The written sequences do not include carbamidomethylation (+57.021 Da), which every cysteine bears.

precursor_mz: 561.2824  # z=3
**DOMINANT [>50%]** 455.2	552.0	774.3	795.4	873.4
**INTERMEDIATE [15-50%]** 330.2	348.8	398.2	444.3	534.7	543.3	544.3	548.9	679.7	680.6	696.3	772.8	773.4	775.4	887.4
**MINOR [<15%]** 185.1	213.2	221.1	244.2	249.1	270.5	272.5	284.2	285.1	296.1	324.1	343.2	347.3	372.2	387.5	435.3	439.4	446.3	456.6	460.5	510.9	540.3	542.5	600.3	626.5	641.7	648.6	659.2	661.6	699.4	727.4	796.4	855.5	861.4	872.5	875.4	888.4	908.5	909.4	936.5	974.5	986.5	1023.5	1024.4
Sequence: SFNHKCNLIQHQR
Reliability: moderate
Peaks accounted for: [(387.5, "b6^2"), (398.2, "y6^2"), (455.2, "y7^2"), (534.7, "y8^2"), (548.9, "b9-H2O^2"), (774.3, "b6"), (775.4, "b6 M+1"), (908.5, "y7"), (909.4, "y7 M+1")]

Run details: Sample species: Homo sapiens. Sample details: strain: 293T; material: cell lysate; extract: streptavidin affinity purification. enzyme=trypsin. For these measurements the instrument was LTQ Orbitrap Velos. Fragments were measured at unit resolution, so match them within 0.5 m/z.